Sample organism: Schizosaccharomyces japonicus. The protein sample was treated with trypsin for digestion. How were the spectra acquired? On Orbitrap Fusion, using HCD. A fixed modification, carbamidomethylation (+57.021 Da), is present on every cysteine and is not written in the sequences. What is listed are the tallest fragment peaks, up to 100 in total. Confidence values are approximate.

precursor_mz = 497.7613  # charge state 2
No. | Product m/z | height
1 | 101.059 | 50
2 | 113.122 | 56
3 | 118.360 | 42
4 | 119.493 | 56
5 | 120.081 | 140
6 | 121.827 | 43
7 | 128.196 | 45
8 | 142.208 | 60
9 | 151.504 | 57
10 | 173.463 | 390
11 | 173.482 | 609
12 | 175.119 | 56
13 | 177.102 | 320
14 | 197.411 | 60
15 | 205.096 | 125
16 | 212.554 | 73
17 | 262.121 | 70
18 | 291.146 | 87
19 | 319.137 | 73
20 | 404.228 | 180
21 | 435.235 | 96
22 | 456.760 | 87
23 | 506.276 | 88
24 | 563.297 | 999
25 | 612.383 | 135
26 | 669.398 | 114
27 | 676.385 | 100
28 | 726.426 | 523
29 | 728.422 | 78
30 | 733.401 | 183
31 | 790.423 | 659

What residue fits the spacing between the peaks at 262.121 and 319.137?
The gap equals 57.016 and corresponds to glycine (G), which has a residue mass of 57.021.

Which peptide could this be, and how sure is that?
GFGGIGAIM(+15.99)R
ID confidence: almost certain, 99%

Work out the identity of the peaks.
120.081: immonium F, 175.119: y1, 177.102: a2, 205.096: b2, 262.121: b3, 291.146: a4, 319.137: b4, 435.235: y3, 506.276: y4, 563.297: y5, 612.383: y6-CH4SO, 676.385: y6, 726.426: y8-CH4SO, 733.401: y7, 790.423: y8

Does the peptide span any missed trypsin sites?
None.